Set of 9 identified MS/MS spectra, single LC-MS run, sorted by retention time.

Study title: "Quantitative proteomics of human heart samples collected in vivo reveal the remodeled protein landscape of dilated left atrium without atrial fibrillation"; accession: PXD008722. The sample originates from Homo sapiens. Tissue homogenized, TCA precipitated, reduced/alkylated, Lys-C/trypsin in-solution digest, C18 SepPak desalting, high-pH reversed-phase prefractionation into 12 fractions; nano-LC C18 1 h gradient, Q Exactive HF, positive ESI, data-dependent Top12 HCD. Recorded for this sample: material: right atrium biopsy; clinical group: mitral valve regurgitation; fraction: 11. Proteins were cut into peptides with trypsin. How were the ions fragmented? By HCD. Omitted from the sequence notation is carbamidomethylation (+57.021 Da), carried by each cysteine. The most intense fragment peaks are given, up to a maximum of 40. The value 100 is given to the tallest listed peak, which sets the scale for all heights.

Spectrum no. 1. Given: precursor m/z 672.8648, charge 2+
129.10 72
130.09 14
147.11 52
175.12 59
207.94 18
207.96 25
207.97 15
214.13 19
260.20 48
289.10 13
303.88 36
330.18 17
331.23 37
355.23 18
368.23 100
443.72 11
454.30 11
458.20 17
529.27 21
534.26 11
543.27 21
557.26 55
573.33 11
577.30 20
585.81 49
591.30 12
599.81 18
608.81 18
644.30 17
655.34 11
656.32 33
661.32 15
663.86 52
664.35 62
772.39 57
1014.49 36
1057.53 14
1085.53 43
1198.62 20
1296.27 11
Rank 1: GRDEVSKNQALK (confidence 99%)
Precursor error: -0.5 ppm | Protein match: Protein CDV3 homolog (CDV3, Q9UKY7)
Peak annotations:
129.10 72 y1-H2O+
130.09 14 y1-NH3+
147.11 52 y1+
175.12 59 unassigned
207.94 18 unassigned
207.96 25 unassigned
207.97 15 unassigned
214.13 19 b2+
260.20 48 y2+
289.10 13 unassigned
303.88 36 unassigned
330.18 17 int(SKN)
331.23 37 y3+
355.23 18 unassigned
368.23 100 unassigned
443.72 11 b8++
454.30 11 unassigned
458.20 17 b4+
529.27 21 a5+
534.26 11 b10-H2O++
543.27 21 b10++
557.26 55 b5+
573.33 11 y5+
577.30 20 unassigned
585.81 49 unassigned
591.30 12 b11-NH3++
599.81 18 b11++
608.81 18 unassigned
644.30 17 b6+
655.34 11 unassigned
656.32 33 unassigned
661.32 15 unassigned
663.86 52 p-H2O++
664.35 62 p-NH3++
772.39 57 b7+
1014.49 36 b9+
1057.53 14 a10+
1085.53 43 b10+
1198.62 20 b11+
1296.27 11 unassigned

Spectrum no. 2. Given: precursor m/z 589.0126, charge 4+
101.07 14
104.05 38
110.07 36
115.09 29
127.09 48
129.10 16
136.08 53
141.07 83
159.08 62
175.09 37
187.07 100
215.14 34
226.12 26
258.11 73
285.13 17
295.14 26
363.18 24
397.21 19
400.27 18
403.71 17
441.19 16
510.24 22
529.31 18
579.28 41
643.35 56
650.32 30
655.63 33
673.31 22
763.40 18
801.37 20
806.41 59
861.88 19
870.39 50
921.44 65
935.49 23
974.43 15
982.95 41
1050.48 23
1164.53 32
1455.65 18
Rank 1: ADAMPQHFYQNEDYNERPK (confidence 99%)
Precursor error: -0.7 ppm | Protein match: Cardiomyopathy-associated protein 5 (CMYA5, Q8N3K9)
Peak annotations:
101.07 14 imm(Q)
104.05 38 imm(M)
110.07 36 imm(H)
115.09 29 unassigned
127.09 48 unassigned
129.10 16 y1-H2O+
136.08 53 imm(Y)
141.07 83 unassigned
159.08 62 a2+
175.09 37 unassigned
187.07 100 b2+
215.14 34 unassigned
226.12 26 int(PQ)
258.11 73 b3+
285.13 17 int(HF)
295.14 26 unassigned
363.18 24 int(PQH)
397.21 19 unassigned
400.27 18 y3+
403.71 17 y6++
441.19 16 b8-NH3++
510.24 22 int(PQHF)
529.31 18 y4+
579.28 41 unassigned
643.35 56 y5+
650.32 30 unassigned
655.63 33 y15+++
673.31 22 int(PQHFY)
763.40 18 unassigned
801.37 20 int(PQHFYQ)
806.41 59 y6+
861.88 19 y13-NH3++
870.39 50 y13++
921.44 65 y7+
935.49 23 unassigned
974.43 15 y15-NH3++
982.95 41 y15++
1050.48 23 y8+
1164.53 32 y9+
1455.65 18 y11+
Probable second peptide in the scan: EITALAPSTM(ox)K/2 at m/z 589.31, with y5+ 579.28, y6+ 650.32, y7+ 763.40, y9+ 935.49

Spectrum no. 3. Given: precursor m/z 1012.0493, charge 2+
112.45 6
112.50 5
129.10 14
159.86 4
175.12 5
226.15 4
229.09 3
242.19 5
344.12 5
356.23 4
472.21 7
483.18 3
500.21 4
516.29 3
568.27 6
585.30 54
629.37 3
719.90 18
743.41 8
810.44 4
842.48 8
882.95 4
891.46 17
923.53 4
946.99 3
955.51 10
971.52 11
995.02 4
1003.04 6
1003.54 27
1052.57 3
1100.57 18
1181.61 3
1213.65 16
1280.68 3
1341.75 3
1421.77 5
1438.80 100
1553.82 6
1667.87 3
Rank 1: IKNNDPKLEEVNLNNIR (confidence 99%)
Precursor error: -0.9 ppm | Protein match: Tropomodulin-1 (TMOD1, P28289)
Peak annotations:
112.45 6 unassigned
112.50 5 unassigned
129.10 14 unassigned
159.86 4 unassigned
175.12 5 y1+
226.15 4 int(PK)
229.09 3 int(NN)
242.19 5 b2+
344.12 5 int(NND)
356.23 4 b3+
472.21 7 int(KNND)
483.18 3 unassigned
500.21 4 unassigned
516.29 3 y4+
568.27 6 b5-NH3+
585.30 54 b5+
629.37 3 y5+
719.90 18 y12++
743.41 8 y6+
810.44 4 b7+
842.48 8 y7+
882.95 4 y15-NH3++
891.46 17 y15++
923.53 4 b8+
946.99 3 y16-NH3++
955.51 10 y16++
971.52 11 y8+
995.02 4 unassigned
1003.04 6 p-H2O++
1003.54 27 p-NH3++
1052.57 3 b9+
1100.57 18 y9+
1181.61 3 b10+
1213.65 16 y10+
1280.68 3 b11+
1341.75 3 y11+
1421.77 5 y12-NH3+
1438.80 100 y12+
1553.82 6 y13+
1667.87 3 y14+

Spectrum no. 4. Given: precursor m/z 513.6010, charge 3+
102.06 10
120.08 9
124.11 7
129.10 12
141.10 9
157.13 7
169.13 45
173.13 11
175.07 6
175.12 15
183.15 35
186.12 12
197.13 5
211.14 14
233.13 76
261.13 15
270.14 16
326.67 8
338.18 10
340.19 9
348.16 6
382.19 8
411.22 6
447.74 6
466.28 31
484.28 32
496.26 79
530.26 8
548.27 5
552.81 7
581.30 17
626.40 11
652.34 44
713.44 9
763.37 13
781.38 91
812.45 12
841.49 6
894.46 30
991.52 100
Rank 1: M(ox)ISSLPIEADKYR (confidence 99%)
Precursor error: +0.1 ppm | Protein match: Collagen alpha-6(VI) chain (COL6A6, A6NMZ7)
Peak annotations:
102.06 10 imm(E)
120.08 9 unassigned
124.11 7 unassigned
129.10 12 unassigned
141.10 9 unassigned
157.13 7 unassigned
169.13 45 unassigned
173.13 11 unassigned
175.07 6 int(SS)
175.12 15 y1+
183.15 35 int(LP-CO)
186.12 12 unassigned
197.13 5 b2-CH4SO+
211.14 14 int(LP)
233.13 76 a2+
261.13 15 b2+
270.14 16 unassigned
326.67 8 y5++
338.18 10 y2+
340.19 9 int(PIE)
348.16 6 b3+
382.19 8 y6-H2O++
411.22 6 int(PIEA)
447.74 6 y7++
466.28 31 y3+
484.28 32 b5-CH4SO+
496.26 79 y8++
530.26 8 b5-H2O+
548.27 5 b5+
552.81 7 y9++
581.30 17 y4+
626.40 11 unassigned
652.34 44 y5+
713.44 9 unassigned
763.37 13 y6-H2O+
781.38 91 y6+
812.45 12 unassigned
841.49 6 unassigned
894.46 30 y7+
991.52 100 y8+

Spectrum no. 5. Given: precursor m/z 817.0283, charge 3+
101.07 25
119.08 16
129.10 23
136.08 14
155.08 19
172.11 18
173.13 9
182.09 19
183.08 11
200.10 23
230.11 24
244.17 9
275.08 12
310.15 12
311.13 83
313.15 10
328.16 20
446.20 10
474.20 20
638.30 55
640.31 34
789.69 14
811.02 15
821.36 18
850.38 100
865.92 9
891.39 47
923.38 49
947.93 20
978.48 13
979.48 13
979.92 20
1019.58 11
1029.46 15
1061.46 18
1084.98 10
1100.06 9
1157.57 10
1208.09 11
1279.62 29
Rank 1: QAQYLGM(ox)SCDGPFKPDHYRY (confidence 90%)
Precursor error: +0.2 ppm | Protein match: Adenosylhomocysteinase (AHCY, P23526)
Peak annotations:
101.07 25 a1+
119.08 16 unassigned
129.10 23 unassigned
136.08 14 imm(Y)
155.08 19 int(GP)
172.11 18 a2+
173.13 9 unassigned
182.09 19 b2-H2O+
183.08 11 b2-NH3+
200.10 23 b2+
230.11 24 unassigned
244.17 9 unassigned
275.08 12 unassigned
310.15 12 b3-H2O+
311.13 83 b3-NH3+
313.15 10 unassigned
328.16 20 b3+
446.20 10 unassigned
474.20 20 b4-NH3+
638.30 55 y4+
640.31 34 y10++
789.69 14 unassigned
811.02 15 p-H2O+++
821.36 18 y13++
850.38 100 y6+
865.92 9 unassigned
891.39 47 y15-CH4SO++
923.38 49 y15++
947.93 20 unassigned
978.48 13 y7+
979.48 13 y7+ M+1
979.92 20 unassigned
1019.58 11 unassigned
1029.46 15 y17-CH4SO++
1061.46 18 y17++
1084.98 10 unassigned
1100.06 9 unassigned
1157.57 10 unassigned
1208.09 11 unassigned
1279.62 29 y10+

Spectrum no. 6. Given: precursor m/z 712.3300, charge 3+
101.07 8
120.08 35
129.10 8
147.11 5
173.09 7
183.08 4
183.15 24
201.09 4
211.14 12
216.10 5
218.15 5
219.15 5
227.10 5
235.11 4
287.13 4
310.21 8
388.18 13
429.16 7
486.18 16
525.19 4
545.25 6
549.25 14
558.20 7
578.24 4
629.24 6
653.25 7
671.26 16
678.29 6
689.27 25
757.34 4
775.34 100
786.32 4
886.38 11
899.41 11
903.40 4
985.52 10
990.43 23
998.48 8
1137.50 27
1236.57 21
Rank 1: EASDTGQPIVFSQPESDEAK (confidence 99%)
Precursor error: -1.0 ppm | Protein match: Iron-sulfur cluster transfer protein NUBPL (NUBPL, Q8TB37)
Peak annotations:
101.07 8 imm(Q)
120.08 35 imm(F)
129.10 8 y1-H2O+
147.11 5 y1+
173.09 7 a2+
183.08 4 b2-H2O+
183.15 24 int(PI-CO)
201.09 4 b2+
211.14 12 int(PI)
216.10 5 int(SQ)
218.15 5 y2+
219.15 5 unassigned
227.10 5 int(PE)
235.11 4 int(FS)
287.13 4 int(TGQ)
310.21 8 int(PIV)
388.18 13 y7++
429.16 7 int(PESD)
486.18 16 b5-H2O+
525.19 4 unassigned
545.25 6 unassigned
549.25 14 y5+
558.20 7 int(PESDE)
578.24 4 unassigned
629.24 6 int(PESDEA)
653.25 7 unassigned
671.26 16 b7-H2O+
678.29 6 y6+
689.27 25 b7+
757.34 4 y7-H2O+
775.34 100 y7+
786.32 4 b8+
886.38 11 y8-NH3+
899.41 11 b9+
903.40 4 y8+
985.52 10 unassigned
990.43 23 y9+
998.48 8 b10+
1137.50 27 y10+
1236.57 21 y11+

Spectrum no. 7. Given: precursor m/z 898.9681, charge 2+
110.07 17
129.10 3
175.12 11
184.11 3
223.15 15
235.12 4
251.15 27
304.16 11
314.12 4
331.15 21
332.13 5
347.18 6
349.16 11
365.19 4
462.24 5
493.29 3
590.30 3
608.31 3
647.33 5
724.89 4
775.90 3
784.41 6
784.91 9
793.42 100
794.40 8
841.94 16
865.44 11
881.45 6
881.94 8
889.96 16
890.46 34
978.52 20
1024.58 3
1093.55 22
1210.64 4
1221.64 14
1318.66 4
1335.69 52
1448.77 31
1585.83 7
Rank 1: NPHLNKDLAFTLEER (confidence 99%)
Precursor error: -0.0 ppm | Protein match: NADP-dependent malic enzyme (ME1, P48163)
Peak annotations:
110.07 17 imm(H)
129.10 3 unassigned
175.12 11 y1+
184.11 3 a2+
223.15 15 int(HL-CO)
235.12 4 int(PH)
251.15 27 int(HL)
304.16 11 y2+
314.12 4 unassigned
331.15 21 b3-H2O+
332.13 5 b3-NH3+
347.18 6 unassigned
349.16 11 b3+
365.19 4 int(HLN)
462.24 5 b4+
493.29 3 int(HLNK)
590.30 3 unassigned
608.31 3 unassigned
647.33 5 y5+
724.89 4 y12++
775.90 3 unassigned
784.41 6 y13-H2O++
784.91 9 y13-NH3++
793.42 100 y13++
794.40 8 y6+
841.94 16 y14++
865.44 11 y7+
881.45 6 unassigned
881.94 8 unassigned
889.96 16 p-H2O++
890.46 34 p-NH3++
978.52 20 y8+
1024.58 3 unassigned
1093.55 22 y9+
1210.64 4 unassigned
1221.64 14 y10+
1318.66 4 y11-NH3+
1335.69 52 y11+
1448.77 31 y12+
1585.83 7 y13+

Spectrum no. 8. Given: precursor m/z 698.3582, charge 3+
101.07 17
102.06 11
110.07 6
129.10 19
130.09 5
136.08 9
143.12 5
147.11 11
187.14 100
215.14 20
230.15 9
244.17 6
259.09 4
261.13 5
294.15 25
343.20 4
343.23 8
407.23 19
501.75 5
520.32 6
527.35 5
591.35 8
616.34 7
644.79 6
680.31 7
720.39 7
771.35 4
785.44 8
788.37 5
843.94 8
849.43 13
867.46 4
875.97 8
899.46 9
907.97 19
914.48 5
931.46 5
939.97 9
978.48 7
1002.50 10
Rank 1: TLQM(ox)LRENLEEEAIIM(ox)K (confidence 99%)
Precursor error: -0.8 ppm | Protein match: NADH dehydrogenase [ubiquinone] 1 alpha subcomplex subunit 13 (NDUFA13, Q9P0J0)
Peak annotations:
101.07 17 imm(Q)
102.06 11 imm(E)
110.07 6 unassigned
129.10 19 y1-H2O+
130.09 5 y1-NH3+
136.08 9 unassigned
143.12 5 unassigned
147.11 11 y1+
187.14 100 a2+
215.14 20 b2+
230.15 9 y2-CH4SO+
244.17 6 unassigned
259.09 4 int(EE)
261.13 5 int(M(ox)L)
294.15 25 y2+
343.20 4 b3+
343.23 8 y3-CH4SO+
407.23 19 y3+
501.75 5 b8++
520.32 6 y4+
527.35 5 y5-CH4SO+
591.35 8 y5+
616.34 7 unassigned
644.79 6 unassigned
680.31 7 unassigned
720.39 7 y6+
771.35 4 unassigned
785.44 8 y7-CH4SO+
788.37 5 unassigned
843.94 8 unassigned
849.43 13 y7+
867.46 4 unassigned
875.97 8 unassigned
899.46 9 unassigned
907.97 19 y15-CH4SO++
914.48 5 y8-CH4SO+
931.46 5 y15-NH3++
939.97 9 y15++
978.48 7 y8+
1002.50 10 b8+

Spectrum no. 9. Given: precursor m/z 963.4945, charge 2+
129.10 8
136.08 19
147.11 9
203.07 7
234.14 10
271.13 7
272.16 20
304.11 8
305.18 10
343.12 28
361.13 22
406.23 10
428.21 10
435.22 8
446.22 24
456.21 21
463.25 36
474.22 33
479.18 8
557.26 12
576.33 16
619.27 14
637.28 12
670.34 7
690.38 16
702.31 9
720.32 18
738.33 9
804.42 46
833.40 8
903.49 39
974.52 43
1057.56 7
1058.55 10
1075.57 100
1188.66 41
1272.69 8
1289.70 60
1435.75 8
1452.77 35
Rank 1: SDTGLYTITAVNNLGTASK (confidence 99%)
Precursor error: +0.1 ppm | Protein match: Titin (TTN, Q8WZ42)
Peak annotations:
129.10 8 y1-H2O+
136.08 19 imm(Y)
147.11 9 y1+
203.07 7 b2+
234.14 10 y2+
271.13 7 unassigned
272.16 20 int(TGL)
304.11 8 b3+
305.18 10 y3+
343.12 28 b4-H2O+
361.13 22 b4+
406.23 10 y4+
428.21 10 unassigned
435.22 8 int(TGLY)
446.22 24 y5-NH3+
456.21 21 b5-H2O+
463.25 36 y5+
474.22 33 b5+
479.18 8 unassigned
557.26 12 unassigned
576.33 16 y6+
619.27 14 b6-H2O+
637.28 12 b6+
670.34 7 unassigned
690.38 16 y7+
702.31 9 unassigned
720.32 18 b7-H2O+
738.33 9 b7+
804.42 46 y8+
833.40 8 b8-H2O+
903.49 39 y9+
974.52 43 y10+
1057.56 7 y11-H2O+
1058.55 10 y11-NH3+
1075.57 100 y11+
1188.66 41 y12+
1272.69 8 unassigned
1289.70 60 y13+
1435.75 8 y14-NH3+
1452.77 35 y14+